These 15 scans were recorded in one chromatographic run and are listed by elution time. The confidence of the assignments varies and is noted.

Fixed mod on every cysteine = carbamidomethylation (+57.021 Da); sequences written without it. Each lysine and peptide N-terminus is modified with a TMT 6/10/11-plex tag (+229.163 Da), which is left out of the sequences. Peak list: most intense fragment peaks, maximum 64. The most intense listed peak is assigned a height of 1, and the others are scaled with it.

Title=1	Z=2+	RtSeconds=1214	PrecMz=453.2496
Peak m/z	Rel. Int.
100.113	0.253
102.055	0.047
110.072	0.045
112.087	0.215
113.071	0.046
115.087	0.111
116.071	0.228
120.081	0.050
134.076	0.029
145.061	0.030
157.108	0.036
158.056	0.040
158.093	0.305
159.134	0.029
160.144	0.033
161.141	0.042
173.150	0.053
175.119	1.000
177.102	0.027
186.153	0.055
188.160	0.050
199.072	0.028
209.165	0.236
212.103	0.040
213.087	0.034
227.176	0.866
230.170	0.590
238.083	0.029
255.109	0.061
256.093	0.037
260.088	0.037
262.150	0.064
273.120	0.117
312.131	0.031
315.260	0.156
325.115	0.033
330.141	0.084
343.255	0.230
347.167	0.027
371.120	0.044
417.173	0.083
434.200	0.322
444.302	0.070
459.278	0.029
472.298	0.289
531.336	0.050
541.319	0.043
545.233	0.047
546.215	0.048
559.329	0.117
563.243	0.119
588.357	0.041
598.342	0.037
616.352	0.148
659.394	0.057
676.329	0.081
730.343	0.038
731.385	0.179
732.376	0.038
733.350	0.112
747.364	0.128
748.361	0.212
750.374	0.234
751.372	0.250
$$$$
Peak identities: no ion series assigned
Assignment: unassigned

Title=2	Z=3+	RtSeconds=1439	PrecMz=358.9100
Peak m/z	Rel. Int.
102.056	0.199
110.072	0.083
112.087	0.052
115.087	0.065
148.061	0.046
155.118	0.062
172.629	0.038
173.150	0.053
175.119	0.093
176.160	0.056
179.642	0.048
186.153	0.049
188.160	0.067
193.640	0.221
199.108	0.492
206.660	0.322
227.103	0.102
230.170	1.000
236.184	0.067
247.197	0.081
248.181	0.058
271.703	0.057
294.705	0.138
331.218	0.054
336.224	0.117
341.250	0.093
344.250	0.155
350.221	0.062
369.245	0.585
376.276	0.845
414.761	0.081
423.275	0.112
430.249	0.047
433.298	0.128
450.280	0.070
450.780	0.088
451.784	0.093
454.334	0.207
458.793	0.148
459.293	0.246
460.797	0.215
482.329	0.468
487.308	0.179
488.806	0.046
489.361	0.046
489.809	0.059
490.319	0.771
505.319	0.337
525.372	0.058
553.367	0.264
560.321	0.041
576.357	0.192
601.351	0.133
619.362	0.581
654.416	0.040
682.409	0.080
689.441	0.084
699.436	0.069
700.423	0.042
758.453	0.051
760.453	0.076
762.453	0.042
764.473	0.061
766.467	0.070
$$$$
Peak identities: no ion series assigned
Assignment: none found

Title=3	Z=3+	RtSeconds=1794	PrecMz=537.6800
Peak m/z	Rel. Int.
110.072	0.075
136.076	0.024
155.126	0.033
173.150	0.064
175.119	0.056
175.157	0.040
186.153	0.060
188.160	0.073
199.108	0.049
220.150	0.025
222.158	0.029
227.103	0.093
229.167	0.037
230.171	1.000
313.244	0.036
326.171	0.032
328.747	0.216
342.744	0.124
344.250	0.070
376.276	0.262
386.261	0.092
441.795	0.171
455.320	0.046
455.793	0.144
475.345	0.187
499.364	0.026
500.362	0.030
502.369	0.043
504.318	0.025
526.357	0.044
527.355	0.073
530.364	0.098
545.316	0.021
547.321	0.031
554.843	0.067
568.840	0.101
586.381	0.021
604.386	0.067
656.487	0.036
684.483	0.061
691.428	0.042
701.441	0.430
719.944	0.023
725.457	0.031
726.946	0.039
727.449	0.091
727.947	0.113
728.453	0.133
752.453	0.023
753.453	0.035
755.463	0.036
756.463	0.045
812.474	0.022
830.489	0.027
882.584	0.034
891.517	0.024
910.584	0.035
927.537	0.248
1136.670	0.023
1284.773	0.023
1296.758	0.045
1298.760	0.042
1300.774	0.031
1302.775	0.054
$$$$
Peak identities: no ion series assigned
Assignment: no reliable match

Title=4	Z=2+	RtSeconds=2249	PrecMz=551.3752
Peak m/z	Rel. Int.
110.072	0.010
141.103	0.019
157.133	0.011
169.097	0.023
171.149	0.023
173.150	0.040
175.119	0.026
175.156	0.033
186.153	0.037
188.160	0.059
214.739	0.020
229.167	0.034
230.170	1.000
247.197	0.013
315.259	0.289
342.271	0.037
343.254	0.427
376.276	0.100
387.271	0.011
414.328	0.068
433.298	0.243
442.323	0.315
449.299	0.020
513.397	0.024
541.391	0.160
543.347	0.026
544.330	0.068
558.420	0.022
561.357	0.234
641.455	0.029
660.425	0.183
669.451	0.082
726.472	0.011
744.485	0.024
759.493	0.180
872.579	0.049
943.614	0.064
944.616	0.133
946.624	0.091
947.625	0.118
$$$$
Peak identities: no ion series assigned
Assignment: unassigned

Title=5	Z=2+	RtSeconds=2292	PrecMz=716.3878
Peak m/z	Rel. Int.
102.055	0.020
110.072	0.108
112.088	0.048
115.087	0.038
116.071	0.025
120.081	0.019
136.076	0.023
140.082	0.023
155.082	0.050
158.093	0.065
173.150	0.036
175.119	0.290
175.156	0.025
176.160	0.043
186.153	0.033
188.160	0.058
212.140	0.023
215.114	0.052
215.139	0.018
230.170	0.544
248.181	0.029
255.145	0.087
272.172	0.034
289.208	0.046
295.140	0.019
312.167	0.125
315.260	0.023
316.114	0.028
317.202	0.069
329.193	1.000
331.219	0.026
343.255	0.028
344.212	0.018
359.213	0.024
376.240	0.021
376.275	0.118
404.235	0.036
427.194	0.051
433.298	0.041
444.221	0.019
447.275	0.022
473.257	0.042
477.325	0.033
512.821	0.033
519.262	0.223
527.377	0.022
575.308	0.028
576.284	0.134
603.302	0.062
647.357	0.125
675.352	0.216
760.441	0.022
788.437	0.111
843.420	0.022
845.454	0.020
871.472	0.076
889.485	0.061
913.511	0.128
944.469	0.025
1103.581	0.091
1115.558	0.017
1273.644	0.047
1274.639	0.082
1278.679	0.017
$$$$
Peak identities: 175.119 is y1 +R, 272.172 is y2 +P, 329.193 is y3 +G, 913.511 is y8, 1115.558 is y10 +SD, 317.202 is b1 +S, 404.235 is b2 +S, 519.262 is b3 +D, 1103.581 is b8, 158.093 is y1-17, 255.145 is y2-17, 312.167 is y3-17, 289.208 is a1, 376.240 is a2, 155.082 is int. GP, 112.088 is Imm-R-17, 230.170 is intact tag
Assignment: SSDPRMLSGPR (about even)

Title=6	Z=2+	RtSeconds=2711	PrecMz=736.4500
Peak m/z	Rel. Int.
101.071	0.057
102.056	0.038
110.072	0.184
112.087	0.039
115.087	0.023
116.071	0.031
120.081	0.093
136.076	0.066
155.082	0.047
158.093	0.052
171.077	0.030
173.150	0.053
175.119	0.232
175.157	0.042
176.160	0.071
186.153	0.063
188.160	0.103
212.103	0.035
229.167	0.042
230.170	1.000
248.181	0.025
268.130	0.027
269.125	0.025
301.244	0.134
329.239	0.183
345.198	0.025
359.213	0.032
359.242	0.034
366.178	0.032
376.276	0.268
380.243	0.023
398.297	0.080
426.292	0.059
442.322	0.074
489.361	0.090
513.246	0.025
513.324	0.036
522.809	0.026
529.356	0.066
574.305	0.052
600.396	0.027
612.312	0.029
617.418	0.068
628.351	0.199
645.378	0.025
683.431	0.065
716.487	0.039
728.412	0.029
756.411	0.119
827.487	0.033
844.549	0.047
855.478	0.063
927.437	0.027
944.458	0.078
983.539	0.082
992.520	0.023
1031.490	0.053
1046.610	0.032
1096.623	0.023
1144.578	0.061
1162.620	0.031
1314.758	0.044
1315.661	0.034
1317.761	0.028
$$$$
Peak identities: no ion series assigned
Assignment: not identified

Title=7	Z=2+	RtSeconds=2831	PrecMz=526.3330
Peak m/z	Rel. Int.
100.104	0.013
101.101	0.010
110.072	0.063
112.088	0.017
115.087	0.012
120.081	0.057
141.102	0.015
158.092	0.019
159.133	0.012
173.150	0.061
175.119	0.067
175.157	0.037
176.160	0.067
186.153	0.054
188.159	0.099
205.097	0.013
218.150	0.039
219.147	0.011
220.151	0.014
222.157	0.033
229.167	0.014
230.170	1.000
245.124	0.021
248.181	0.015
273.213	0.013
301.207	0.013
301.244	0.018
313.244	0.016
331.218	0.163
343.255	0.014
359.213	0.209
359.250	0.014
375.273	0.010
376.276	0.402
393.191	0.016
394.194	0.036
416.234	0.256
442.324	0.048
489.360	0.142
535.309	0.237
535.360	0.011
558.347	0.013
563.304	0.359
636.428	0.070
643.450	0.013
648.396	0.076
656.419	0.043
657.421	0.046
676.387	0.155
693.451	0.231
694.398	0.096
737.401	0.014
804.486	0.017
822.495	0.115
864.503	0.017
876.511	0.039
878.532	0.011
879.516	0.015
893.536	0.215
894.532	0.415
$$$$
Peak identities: no ion series assigned
Assignment: not identified

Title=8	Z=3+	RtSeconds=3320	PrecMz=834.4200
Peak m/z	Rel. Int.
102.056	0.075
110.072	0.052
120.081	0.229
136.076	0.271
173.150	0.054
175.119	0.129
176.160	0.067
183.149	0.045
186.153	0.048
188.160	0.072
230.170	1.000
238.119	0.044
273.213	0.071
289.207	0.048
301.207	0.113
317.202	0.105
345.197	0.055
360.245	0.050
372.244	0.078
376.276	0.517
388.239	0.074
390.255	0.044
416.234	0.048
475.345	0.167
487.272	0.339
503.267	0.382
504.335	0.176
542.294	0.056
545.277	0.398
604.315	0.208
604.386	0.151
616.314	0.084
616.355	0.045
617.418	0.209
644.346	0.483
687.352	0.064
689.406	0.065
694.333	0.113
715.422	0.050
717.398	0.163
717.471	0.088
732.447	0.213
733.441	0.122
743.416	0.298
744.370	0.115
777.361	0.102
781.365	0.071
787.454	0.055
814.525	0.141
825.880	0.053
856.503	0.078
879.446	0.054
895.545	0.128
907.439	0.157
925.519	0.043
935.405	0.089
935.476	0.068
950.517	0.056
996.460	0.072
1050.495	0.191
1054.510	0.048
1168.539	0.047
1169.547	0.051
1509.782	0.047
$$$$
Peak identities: no ion series assigned
Assignment: unidentified

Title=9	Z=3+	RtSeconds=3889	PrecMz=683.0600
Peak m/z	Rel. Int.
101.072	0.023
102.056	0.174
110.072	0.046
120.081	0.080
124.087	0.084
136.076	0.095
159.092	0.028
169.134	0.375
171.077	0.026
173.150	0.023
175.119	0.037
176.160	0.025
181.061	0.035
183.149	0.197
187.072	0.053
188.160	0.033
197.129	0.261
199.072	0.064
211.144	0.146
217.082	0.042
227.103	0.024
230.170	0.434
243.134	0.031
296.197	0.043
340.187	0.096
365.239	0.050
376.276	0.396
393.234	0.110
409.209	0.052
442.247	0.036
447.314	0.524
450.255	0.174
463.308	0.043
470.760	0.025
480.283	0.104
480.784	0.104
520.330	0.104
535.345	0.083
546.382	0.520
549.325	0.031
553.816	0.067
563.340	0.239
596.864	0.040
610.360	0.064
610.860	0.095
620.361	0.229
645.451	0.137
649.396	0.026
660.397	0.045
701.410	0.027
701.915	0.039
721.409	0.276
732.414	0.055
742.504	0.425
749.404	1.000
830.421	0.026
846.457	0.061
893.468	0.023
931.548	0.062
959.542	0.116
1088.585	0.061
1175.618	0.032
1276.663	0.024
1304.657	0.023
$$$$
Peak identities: no ion series assigned
Assignment: unknown
Seems to contain ions of: YGIGEPLESEPVVAK (3+), giving 376.276 is y1, 447.314 is y2, 450.255 is b2, 546.382 is y3, 563.340 is b3, 620.361 is b4, 645.451 is y4, 742.504 is y5, 749.404 is b5, 846.457 is b6, 959.542 is b7, 1088.585 is b8, 1175.618 is b9, 1304.657 is b10

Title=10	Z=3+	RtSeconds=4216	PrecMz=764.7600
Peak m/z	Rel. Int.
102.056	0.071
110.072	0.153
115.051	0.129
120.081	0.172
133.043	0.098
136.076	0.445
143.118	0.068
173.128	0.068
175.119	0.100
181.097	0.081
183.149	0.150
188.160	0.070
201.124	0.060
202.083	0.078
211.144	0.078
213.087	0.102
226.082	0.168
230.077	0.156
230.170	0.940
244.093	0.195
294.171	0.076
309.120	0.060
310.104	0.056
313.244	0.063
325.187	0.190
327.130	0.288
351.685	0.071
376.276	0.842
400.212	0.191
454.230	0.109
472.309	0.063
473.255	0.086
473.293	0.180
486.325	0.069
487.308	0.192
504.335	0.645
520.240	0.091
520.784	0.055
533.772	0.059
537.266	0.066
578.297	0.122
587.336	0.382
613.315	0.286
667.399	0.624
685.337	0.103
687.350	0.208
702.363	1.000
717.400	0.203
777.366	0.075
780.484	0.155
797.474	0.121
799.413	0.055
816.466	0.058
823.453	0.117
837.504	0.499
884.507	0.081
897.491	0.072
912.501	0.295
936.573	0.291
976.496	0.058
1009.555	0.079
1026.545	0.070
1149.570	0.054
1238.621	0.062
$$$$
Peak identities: no ion series assigned
Assignment: no reliable match

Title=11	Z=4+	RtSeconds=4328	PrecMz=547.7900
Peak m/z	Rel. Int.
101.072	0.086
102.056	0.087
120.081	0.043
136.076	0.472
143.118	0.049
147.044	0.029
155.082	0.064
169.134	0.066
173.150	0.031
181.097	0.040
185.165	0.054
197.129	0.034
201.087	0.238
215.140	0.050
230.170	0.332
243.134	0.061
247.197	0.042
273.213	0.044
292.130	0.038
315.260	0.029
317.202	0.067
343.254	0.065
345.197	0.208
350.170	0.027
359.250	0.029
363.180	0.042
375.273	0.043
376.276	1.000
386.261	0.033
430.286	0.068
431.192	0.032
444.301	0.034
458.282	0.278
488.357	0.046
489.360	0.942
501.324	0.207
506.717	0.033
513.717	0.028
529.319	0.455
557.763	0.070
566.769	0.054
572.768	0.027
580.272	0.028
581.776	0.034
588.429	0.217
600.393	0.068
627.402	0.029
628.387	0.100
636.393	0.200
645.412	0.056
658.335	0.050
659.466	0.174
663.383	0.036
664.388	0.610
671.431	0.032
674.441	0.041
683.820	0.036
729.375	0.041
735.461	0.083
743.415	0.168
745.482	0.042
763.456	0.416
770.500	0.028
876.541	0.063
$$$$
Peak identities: no ion series assigned
Assignment: unassigned

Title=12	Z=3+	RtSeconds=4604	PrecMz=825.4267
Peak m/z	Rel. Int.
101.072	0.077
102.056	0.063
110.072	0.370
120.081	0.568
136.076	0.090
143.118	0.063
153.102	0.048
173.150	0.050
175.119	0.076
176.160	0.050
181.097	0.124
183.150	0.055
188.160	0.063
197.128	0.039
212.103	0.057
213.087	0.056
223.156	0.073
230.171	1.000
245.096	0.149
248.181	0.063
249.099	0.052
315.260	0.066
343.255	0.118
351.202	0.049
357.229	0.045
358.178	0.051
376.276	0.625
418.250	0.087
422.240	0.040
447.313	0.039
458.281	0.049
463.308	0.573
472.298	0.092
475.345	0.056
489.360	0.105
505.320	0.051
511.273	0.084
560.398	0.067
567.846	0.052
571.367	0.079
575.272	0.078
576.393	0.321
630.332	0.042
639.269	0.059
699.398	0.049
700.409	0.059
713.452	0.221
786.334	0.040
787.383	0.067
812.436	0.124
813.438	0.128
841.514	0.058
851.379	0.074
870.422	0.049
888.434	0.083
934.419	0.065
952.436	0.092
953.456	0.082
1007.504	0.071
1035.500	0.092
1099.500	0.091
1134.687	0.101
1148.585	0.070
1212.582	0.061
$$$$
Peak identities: no ion series assigned
Assignment: not identified

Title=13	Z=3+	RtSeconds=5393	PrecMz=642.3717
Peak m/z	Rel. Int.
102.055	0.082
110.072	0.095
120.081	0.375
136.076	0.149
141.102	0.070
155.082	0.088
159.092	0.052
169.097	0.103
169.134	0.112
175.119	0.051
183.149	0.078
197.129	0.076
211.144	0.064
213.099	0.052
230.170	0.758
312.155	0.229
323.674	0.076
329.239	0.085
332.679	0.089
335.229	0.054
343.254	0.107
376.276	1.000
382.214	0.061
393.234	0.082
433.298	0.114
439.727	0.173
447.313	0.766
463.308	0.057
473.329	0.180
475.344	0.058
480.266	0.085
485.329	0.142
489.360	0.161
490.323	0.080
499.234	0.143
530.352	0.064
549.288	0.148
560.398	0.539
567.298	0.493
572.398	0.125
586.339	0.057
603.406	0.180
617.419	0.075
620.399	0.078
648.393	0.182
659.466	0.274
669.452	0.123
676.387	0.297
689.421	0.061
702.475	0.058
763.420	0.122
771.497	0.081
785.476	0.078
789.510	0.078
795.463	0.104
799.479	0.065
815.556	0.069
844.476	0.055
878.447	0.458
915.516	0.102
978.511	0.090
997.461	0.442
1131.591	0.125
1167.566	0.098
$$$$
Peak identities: no ion series assigned
Assignment: no confident match

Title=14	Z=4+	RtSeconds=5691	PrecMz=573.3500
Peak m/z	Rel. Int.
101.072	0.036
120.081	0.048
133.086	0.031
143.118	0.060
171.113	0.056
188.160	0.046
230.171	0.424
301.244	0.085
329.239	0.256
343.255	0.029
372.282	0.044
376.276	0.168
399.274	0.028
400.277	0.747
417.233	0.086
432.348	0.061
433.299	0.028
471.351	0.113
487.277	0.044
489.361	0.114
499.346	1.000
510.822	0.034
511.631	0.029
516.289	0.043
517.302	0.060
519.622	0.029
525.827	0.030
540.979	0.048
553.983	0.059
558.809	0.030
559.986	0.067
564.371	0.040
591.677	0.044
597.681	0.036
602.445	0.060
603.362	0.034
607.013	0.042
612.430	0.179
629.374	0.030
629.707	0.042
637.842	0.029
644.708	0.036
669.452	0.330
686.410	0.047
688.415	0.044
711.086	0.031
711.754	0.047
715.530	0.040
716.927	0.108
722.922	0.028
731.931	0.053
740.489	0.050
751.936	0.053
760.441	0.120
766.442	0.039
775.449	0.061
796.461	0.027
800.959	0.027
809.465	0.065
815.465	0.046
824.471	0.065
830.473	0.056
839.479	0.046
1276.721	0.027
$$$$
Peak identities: no ion series assigned
Assignment: unknown

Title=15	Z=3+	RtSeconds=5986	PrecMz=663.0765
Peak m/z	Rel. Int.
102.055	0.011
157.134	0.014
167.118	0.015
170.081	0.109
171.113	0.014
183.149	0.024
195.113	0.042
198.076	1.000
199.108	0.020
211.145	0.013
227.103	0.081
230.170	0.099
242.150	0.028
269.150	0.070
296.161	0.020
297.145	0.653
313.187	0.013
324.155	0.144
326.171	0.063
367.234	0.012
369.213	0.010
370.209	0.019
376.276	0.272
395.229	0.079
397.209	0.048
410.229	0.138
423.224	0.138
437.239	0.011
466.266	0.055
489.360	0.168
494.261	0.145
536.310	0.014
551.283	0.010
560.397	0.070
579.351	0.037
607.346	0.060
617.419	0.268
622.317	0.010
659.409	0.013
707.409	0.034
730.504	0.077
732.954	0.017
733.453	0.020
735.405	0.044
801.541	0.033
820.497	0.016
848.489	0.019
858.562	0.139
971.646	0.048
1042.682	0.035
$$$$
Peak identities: no ion series assigned
Assignment: unassigned

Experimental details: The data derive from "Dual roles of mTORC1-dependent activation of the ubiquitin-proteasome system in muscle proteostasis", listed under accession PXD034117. The sample derives from Mus musculus. Experimental condition: material: skeletal muscle. The protease used was trypsin. Mass spectrometer: Q Exactive HF.